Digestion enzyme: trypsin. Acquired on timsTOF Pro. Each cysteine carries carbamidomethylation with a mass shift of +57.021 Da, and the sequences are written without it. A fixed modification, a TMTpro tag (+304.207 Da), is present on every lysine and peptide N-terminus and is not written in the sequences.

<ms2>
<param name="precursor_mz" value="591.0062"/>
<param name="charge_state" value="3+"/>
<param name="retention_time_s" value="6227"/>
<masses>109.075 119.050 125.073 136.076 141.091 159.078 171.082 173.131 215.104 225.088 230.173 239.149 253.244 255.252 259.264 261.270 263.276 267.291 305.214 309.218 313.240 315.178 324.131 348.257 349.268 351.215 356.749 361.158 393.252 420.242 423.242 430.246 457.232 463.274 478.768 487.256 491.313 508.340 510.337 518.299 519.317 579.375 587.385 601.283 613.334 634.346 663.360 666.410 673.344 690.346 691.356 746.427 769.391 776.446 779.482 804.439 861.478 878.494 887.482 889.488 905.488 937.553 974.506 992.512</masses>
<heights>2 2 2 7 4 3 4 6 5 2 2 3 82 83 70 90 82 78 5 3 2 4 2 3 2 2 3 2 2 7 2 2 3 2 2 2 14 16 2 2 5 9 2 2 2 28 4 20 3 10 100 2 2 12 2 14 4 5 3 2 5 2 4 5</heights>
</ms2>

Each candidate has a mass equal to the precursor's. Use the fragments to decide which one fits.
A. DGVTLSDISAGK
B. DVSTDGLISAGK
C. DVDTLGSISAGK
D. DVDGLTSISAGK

D
Counting the matched b and y ions gives 6 for A, 7 for B, 9 for C and 11 for D.

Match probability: 0.99
Peaks accounted for: whole tag 305.21; b1 420.24; a2 491.31; y2 508.34; b2 519.32; y3 579.38; b3 634.35; a4 663.36; y4 666.41; b4-H2O 673.34; b4 691.36; a5 776.45; y5 779.48; b5 804.44; b6-H2O 887.48; b6 905.49; b7-H2O 974.51; b7 992.51